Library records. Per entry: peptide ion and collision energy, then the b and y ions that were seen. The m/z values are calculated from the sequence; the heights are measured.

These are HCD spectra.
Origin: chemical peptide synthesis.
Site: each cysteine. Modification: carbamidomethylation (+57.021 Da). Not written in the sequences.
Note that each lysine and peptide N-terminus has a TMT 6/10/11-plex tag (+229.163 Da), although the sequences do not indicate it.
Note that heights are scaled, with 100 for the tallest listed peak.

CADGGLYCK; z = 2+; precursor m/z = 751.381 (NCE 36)
1112.561:31 = y8
1041.524:11 = y7
966.455:28 = b7
926.497:98 = y6
803.392:29 = b6
699.370:36 = y3
690.308:13 = b5
633.286:9 = b4
576.265:100 = b3
536.306:26 = y2
461.238:10 = b2
390.201:37 = b1
376.276:38 = y1

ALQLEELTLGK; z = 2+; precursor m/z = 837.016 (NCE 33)
1372.825:21 = y10
1297.756:8 = b10
1259.741:32 = y9
1240.735:12 = b9
1131.682:46 = y8
1127.651:30 = b8
1026.603:45 = b7
1018.598:44 = y7
913.519:62 = b6
889.556:41 = y6
784.477:55 = b5
760.513:48 = y5
655.434:45 = b4
647.429:66 = y4
546.381:48 = y3
542.350:100 = b3
433.297:93 = y2
414.291:66 = b2
376.276:36 = y1
301.207:78 = b1

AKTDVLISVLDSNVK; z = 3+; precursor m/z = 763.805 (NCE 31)
1415.867:12 = y11
1203.715:12 = y9
1199.776:12 = b7
1090.631:47 = y8
1086.692:12 = b6
1003.599:18 = y7
973.608:12 = b5
957.569:18 = b14++
908.035:12 = b13++
904.530:65 = y6
874.540:6 = b4
851.014:18 = b12++
807.498:59 = b11++
791.446:82 = y5
749.984:41 = b10++
693.442:53 = b9++
676.419:53 = y4
643.908:94 = b8++
600.392:100 = b7++
589.387:18 = y3
543.850:94 = b6++
487.308:29 = b5++
475.344:18 = y2
437.774:76 = b4++
376.276:53 = y1

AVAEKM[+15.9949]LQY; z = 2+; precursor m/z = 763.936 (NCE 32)
1226.665:12 = y8
1127.597:16 = y7
1056.560:6 = y6
957.613:3 = b5
927.517:9 = y5
673.399:100 = b8++
609.370:6 = b7++
600.355:25 = b4
552.828:6 = b6++
479.310:22 = b5++
471.313:9 = b3
400.276:25 = b2
301.207:38 = b1
182.081:3 = y1

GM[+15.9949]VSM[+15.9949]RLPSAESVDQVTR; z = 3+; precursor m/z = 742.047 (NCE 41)
1301.670:8 = y12
1188.585:36 = y11
1091.533:18 = y10
1004.501:13 = y9
969.475:2 = y17++
933.464:8 = y8
804.421:25 = y7
729.389:4 = y13++
717.389:8 = y6
620.328:6 = b4
618.321:11 = y5
594.796:3 = y11++
533.295:5 = b3
503.294:100 = y4
434.227:12 = b2
375.235:9 = y3
287.192:36 = b1
276.167:18 = y2
175.119:88 = y1